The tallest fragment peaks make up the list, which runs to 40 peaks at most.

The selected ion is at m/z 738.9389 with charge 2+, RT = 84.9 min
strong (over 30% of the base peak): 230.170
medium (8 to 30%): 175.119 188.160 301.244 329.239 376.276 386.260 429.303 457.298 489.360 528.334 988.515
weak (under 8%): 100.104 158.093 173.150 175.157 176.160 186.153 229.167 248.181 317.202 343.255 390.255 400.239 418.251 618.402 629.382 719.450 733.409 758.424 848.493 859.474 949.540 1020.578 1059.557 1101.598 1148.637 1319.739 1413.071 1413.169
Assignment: [TMT6plex]-VGAATETELK[TMT6plex] - 99%
Formula: C59[13C]8H115N13[15N]2O21 | Calculated monoisotopic mass: 1475.8601 Da | Share of listed intensity explained: 76% | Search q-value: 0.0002 | Observed mass: 1475.863 Da | Order taken from the database: none
Marked peaks: cleaved tag 230.170 | a1+ 301.244 | b1+ 329.239 | y1+ 376.276 | b2+ 386.260 | a3+ 429.303 | b3+ 457.298 | y2+ 489.360 | b4+ 528.334 | y3+ 618.402 | b5+ 629.382 | y4+ 719.450 | b6+ 758.424 | y5+ 848.493 | b7+ 859.474 | y6+ 949.540 | b8+ 988.515 | y7+ 1020.578 | b9+ 1101.598 | y9+ 1148.637

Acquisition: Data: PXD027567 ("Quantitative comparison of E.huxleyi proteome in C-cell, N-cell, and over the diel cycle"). The specimen is from Emiliania huxleyi. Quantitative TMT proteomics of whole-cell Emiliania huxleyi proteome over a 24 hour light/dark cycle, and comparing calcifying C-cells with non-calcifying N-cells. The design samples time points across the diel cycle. Cells sonicated in SDS buffer, FASP/on-filter tryptic digest, TMT labelling, C18 desalting; nanoLC (EASY-nLC 1000, C18, 4 h gradient) on Q Exactive HF. The sample was digested using trypsin. Which instrument and fragmentation? Q Exactive HF and HCD.